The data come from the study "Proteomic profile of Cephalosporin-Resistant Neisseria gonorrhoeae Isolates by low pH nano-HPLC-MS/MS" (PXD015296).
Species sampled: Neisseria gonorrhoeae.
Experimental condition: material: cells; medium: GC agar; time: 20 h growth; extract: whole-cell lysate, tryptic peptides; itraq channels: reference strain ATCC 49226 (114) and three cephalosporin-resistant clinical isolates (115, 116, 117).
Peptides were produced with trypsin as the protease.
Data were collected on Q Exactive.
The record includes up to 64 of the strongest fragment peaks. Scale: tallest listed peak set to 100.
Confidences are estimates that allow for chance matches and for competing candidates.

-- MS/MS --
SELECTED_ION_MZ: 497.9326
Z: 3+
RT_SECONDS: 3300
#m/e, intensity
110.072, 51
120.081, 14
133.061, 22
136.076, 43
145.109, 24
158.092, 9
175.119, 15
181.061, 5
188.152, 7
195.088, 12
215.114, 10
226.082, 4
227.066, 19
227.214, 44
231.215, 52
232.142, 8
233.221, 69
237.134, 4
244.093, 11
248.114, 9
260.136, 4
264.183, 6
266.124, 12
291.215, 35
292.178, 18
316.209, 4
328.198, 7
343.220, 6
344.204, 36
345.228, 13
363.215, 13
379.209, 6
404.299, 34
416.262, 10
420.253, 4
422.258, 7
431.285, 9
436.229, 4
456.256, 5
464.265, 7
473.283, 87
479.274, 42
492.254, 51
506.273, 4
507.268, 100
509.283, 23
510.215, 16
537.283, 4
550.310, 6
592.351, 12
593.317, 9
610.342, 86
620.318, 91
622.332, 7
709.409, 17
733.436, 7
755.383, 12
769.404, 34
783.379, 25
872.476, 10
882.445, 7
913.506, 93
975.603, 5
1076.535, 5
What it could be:
1. [+144.1021]-FAEQYVHGALGR - near certain, 99%
Modifications: an iTRAQ 4-plex tag on the N-terminus
Formula: C65[13C]3H102N19[15N]O18
Calculated mass: 1490.7752 Da
Mass error: +0.5 ppm
Share of listed intensity explained: 48%
Backbone bonds with an ion: 11 of 11
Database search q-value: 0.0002
Precursor neutral mass: 1490.776 Da
Order taken from the database: none
Fragment assignments: 175.119: y1 | 232.142: y2 | 345.228: y3 | 416.262: y4 | 473.283: y5 | 610.342: y6 | 709.409: y7 | 872.476: y8 | 292.178: b1 | 363.215: b2 | 492.254: b3 | 620.318: b4 | 783.379: b5 | 882.445: b6 | 1076.535: b8 | 158.092: y1-NH3 | 215.114: y2-NH3 | 328.198: y3-NH3 | 456.256: y5-NH3 | 593.317: y6-NH3 | 264.183: a1 | 464.265: a3 | 755.383: a5 | 195.088: int. HG | 237.134: int. VH | 266.124: int. HGA | 379.209: int. HGAL | 110.072: imm. H | 120.081: imm. F | 136.076: imm. Y | 145.109: intact tag